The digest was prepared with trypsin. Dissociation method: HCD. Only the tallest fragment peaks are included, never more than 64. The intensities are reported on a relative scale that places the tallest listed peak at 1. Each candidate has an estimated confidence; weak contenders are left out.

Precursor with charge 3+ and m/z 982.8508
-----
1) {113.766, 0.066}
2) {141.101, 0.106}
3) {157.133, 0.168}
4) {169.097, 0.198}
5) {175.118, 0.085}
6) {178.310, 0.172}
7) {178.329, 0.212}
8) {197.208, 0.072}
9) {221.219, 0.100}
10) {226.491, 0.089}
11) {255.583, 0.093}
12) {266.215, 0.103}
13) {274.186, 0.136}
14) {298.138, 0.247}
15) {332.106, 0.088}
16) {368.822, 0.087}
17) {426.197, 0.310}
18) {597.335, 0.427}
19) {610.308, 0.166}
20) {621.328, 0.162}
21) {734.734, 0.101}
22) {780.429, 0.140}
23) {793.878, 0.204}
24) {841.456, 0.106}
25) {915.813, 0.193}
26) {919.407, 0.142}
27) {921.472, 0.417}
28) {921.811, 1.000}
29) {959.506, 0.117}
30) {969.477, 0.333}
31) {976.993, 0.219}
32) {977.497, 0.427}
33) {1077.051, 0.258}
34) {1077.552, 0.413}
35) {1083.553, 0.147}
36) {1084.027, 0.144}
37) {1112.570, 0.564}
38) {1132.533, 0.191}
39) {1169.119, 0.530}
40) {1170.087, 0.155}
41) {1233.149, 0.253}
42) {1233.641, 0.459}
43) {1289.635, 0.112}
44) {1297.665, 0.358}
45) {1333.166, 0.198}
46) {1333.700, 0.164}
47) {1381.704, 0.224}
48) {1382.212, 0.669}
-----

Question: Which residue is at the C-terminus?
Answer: Arginine, R.

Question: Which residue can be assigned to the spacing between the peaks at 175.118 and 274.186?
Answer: A difference of 99.068 is observed; it matches valine (V), residue mass 99.068.

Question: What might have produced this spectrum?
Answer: ALPAEQLASIRPLPGTQAYSGNNPPEVR
Estimated probability: 99%

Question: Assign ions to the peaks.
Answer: 921.811 = y26+++ isotope, 1382.212 = y26++ isotope, 1112.570 = y21++, 1169.119 = y22++, 1233.641 = y23++ isotope, 977.497 = y18++ isotope, 597.335 = y5, 921.472 = y26+++, 1077.552 = y20++ isotope, 1297.665 = y24++, 969.477 = y9, 426.197 = int. PAEQ, 1077.051 = y20++, 1233.149 = y23++, 298.138 = int. PAE, 1381.704 = y26++, 976.993 = y18++, 793.878 = y15++, 1333.166 = y25++, 1132.533 = y10, 157.133 = a2, 610.308 = b6, 274.186 = y2, 175.118 = y1